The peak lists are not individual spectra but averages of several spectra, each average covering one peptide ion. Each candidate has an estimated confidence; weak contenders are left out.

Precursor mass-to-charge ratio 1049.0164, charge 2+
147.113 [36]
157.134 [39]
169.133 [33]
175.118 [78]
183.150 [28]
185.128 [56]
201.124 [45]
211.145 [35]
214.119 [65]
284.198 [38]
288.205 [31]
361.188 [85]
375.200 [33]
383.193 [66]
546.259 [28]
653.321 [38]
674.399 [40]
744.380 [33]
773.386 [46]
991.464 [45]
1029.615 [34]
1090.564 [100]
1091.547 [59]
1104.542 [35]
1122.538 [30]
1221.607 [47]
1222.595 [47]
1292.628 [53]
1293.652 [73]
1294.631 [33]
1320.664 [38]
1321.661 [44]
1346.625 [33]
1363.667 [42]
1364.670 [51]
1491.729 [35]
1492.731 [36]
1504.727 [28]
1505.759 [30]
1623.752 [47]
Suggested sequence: VNFLMQ(deam)AAMGFINIEQNR
Estimated confidence: 65%
Alternatives: VNFLMQAAMGFIN(deam)IEQNR [25%]
Positional isomers that this scan does not fully resolve.
Fragment ions (top candidate): 175.118 -> y1; 214.119 -> b2; 361.188 -> b3; 375.200 -> internal NFL; 546.259 -> y4; 773.386 -> y6; 1090.564 -> y9; 1221.607 -> y10; 1222.595 -> y10 13C; 1292.628 -> y11; 1293.652 -> y11 13C; 1346.625 -> y12-NH3; 1363.667 -> y12; 1364.670 -> y12 13C; 1492.731 -> y13; 1623.752 -> y14

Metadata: Sampled organism(s): Escherichia coli. Fragmentation | HCD.